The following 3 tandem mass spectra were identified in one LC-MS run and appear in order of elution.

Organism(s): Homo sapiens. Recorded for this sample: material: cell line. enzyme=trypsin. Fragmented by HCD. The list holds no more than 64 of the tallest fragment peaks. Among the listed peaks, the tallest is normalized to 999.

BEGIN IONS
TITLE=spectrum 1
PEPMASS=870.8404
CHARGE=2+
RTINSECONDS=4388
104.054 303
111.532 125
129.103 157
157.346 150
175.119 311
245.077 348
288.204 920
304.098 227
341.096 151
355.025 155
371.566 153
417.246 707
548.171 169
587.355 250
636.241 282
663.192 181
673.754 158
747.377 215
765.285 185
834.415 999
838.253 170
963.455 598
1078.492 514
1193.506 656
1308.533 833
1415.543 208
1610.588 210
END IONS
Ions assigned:
y1	175.119
y2	288.204
y3	417.246
y5	587.355
y6	747.377
y7	834.415
y8	963.455
y9	1078.492
y10	1193.506
y11	1308.533
b3	304.098
b5	548.171
b6	663.192
internal-DE	245.077
Imm-M	104.054
Possible sequences:
1. MGDEDDDESC(cam)AVELR	99%

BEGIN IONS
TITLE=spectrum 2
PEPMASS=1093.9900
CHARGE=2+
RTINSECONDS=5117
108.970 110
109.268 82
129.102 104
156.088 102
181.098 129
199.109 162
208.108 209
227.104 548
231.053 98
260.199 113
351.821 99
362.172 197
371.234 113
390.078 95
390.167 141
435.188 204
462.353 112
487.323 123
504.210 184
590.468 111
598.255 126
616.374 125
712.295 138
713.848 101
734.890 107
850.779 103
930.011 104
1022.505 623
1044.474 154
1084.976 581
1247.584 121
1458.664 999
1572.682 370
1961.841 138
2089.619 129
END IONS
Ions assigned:
y2	260.199
y4	487.323
y5	616.374
y10	1247.584
y12	1458.664
y13	1572.682
y16	1961.841
y1-H2O	129.102
y3-NH3	371.234
b2-H2O	208.108
b4-NH3	435.188
b5-NH3	598.255
b6-NH3	712.295
precursor-H2O 2+	1084.976
internal-PE-CO	199.109
internal-PE	227.104
internal-PEY	390.167
internal-PEYN	504.210
Possible sequences:
1. QPPEYNPNDEEEEEVQLK	90%

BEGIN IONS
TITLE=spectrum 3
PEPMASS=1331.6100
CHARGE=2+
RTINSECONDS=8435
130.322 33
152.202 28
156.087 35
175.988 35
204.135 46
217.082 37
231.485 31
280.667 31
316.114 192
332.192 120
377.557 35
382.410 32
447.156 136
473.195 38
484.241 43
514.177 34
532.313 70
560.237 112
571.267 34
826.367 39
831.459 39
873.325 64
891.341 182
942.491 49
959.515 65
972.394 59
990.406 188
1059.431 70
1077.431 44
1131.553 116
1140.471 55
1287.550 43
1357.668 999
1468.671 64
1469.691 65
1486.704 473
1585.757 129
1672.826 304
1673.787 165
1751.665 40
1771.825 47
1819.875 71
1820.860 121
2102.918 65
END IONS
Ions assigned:
y2	204.135
y3	332.192
y5	532.313
y8	831.459
y9	959.515
y11	1131.553
y13	1357.668
y14	1486.704
y15	1585.757
y16	1672.826
b3	316.114
b4	447.156
b5	560.237
b8	891.341
b9	990.406
b10	1077.431
y9-NH3	942.491
y14-H2O	1468.671
y14-NH3	1469.691
b8-H2O	873.325
b9-H2O	972.394
b10-H2O	1059.431
b12-H2O	1287.550
internal-SE	217.082
Possible sequences:
1. ADEMLSEDVSVEPEGDQGLESLQGK	99%